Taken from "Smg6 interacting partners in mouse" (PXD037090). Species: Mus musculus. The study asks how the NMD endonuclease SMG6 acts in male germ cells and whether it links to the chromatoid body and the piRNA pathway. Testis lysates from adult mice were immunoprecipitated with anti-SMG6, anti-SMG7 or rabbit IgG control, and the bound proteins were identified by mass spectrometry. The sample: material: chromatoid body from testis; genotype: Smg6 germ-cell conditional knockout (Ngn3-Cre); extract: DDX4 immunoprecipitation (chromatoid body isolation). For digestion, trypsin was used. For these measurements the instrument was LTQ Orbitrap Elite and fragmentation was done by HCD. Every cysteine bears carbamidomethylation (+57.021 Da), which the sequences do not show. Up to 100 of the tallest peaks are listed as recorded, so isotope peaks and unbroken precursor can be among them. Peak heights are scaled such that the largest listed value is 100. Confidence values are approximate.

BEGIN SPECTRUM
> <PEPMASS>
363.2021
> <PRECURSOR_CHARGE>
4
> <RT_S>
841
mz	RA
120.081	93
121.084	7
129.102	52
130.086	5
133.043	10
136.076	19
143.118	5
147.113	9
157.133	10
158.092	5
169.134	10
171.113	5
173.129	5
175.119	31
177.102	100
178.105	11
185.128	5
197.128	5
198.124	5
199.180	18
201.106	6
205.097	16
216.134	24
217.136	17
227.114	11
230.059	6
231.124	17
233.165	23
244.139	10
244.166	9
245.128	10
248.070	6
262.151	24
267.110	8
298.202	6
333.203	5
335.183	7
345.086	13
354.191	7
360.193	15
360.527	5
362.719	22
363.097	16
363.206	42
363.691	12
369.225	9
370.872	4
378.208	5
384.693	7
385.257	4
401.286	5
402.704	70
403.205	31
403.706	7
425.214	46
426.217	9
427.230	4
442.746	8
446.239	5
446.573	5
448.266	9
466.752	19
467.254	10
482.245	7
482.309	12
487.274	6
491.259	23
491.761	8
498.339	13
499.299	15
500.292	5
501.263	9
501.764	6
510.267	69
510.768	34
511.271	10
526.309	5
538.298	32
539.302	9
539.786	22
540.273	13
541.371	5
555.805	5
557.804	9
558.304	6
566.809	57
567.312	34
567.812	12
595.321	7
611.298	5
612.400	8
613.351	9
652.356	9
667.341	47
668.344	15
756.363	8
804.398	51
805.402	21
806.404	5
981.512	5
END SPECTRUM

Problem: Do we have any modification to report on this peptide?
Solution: No, nothing to report.

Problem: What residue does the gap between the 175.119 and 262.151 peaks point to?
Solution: Observed difference: 87.032. Matching residue: serine (S). Residue mass: 87.032.

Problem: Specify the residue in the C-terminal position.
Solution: R, that is, arginine.

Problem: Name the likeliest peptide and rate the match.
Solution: LGFISKHELYSR
Estimated confidence: 0.99

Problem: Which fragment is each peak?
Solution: 120.081 = immonium F, 121.084 = immonium F 13C, 136.076 = immonium Y, 143.118 = a2, 158.092 = y1-NH3, 171.113 = b2, 175.119 = y1, 177.102 = internal-GF-CO, 178.105 = internal-GF-CO 13C, 198.124 = internal-SK-H2O, 205.097 = internal-GF, 216.134 = internal-SK, 244.139 = y2-H2O, 262.151 = y2, 267.110 = internal-HE, 378.208 = y9(3+), 402.704 = y6(2+), 403.205 = y6(2+) 13C, 403.706 = y6(2+) 13C2, 425.214 = y3, 426.217 = y3 13C, 427.230 = y10(3+), 446.239 = y11(3+), 446.573 = y11(3+) 13C, 466.752 = y7(2+), 467.254 = y7(2+) 13C, 501.263 = y8-H2O(2+), 501.764 = y8-H2O(2+) 13C, 510.267 = y8(2+), 510.768 = y8(2+) 13C, 511.271 = y8(2+) 13C2, 538.298 = y4, 539.302 = y4 13C, 557.804 = y9-H2O(2+), 558.304 = y9-H2O(2+) 13C, 566.809 = y9(2+), 567.312 = y9(2+) 13C, 567.812 = y9(2+) 13C2, 667.341 = y5, 668.344 = y5 13C, 804.398 = y6, 805.402 = y6 13C, 806.404 = y6 13C2

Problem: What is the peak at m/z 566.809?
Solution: The identity of the m/z 566.809 peak is y9(2+): the last 9 residues (ISKHELYSR), charge 2+.

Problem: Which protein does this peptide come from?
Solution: General vesicular transport factor p115 (Uso1, Q9Z1Z0), residues 581 to 592.